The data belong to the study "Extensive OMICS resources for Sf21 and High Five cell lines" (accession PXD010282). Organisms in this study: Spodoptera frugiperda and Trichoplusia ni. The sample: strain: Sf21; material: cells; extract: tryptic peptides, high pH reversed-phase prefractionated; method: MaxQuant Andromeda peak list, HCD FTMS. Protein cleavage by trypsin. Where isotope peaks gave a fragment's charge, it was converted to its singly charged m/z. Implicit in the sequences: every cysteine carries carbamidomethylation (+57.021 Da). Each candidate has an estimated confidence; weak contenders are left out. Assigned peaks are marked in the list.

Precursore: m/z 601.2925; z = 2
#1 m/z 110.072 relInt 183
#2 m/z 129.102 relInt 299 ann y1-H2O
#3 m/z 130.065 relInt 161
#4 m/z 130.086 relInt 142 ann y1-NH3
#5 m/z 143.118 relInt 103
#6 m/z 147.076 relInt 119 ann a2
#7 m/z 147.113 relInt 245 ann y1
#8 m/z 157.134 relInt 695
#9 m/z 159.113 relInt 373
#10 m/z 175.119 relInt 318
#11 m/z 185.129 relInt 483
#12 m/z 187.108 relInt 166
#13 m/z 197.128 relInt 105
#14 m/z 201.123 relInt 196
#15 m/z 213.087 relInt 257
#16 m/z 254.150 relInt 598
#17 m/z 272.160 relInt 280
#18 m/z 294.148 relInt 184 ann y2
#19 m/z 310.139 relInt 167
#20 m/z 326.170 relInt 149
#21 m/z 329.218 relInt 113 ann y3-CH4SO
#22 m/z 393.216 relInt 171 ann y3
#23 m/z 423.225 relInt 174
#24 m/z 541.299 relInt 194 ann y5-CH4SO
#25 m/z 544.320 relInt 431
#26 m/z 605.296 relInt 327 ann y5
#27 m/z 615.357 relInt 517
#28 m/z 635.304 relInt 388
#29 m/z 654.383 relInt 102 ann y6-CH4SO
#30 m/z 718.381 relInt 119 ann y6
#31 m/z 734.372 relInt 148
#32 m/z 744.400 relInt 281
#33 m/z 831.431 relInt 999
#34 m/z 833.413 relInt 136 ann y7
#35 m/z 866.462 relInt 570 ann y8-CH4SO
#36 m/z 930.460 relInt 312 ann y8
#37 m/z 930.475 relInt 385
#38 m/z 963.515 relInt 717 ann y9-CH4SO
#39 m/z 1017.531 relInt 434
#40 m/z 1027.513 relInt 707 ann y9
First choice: SSPPDLPDVM[Oxidation]K
Certainty: 99%
Calculated monoisotopic mass: 1200.5696 Da | Intensity explained: 36% | Backbone bonds with an ion: 8 of 10 | Residues the ladder does not order: P7-D8